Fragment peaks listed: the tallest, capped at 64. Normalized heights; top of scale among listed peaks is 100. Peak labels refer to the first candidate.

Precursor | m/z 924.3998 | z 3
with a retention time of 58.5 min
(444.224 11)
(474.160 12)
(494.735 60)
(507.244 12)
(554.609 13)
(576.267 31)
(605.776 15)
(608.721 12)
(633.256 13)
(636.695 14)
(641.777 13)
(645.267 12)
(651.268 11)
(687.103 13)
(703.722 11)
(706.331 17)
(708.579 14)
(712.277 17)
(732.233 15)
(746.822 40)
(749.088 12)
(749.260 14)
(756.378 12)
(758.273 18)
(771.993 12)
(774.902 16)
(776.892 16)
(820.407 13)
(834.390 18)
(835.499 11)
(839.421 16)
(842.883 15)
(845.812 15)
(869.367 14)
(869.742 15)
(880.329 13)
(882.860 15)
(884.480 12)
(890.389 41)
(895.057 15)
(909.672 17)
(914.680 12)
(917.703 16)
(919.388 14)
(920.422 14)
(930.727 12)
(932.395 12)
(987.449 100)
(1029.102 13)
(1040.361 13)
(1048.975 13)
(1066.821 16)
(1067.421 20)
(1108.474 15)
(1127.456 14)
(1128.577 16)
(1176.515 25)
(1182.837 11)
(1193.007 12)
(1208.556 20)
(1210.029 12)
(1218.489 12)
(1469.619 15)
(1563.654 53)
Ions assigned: 706.331 -> y7; 834.390 -> y8; 494.735 -> y10 2+; 576.267 -> y11 2+; 1208.556 -> y12; 987.449 -> y19 2+; 1176.515 -> y23 2+; 651.268 -> b7; 1563.654 -> b15; 633.256 -> b7-H2O
Candidates:
* QGFSGSSFQFM[Oxidation]SGQAGYPGQAQAM[Oxidation]GGR	90%
Molecular formula: C117H171N35O40S2; Calculated monoisotopic mass: 2770.1864 Da; Precursor error: -3.2 ppm; Matched intensity: 31%; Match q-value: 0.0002; Source protein: Inter-alpha-trypsin inhibitor heavy chain H3-like (LOC115150234, A0A674A2F1)

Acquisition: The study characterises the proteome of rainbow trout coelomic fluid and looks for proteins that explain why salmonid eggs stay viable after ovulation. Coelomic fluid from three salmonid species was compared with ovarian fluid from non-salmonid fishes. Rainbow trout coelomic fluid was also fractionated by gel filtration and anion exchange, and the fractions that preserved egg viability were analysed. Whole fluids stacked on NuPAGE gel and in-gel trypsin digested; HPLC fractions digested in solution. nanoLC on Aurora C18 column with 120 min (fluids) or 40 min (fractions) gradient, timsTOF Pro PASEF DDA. The protease here was trypsin. These spectra were measured on timsTOF Pro.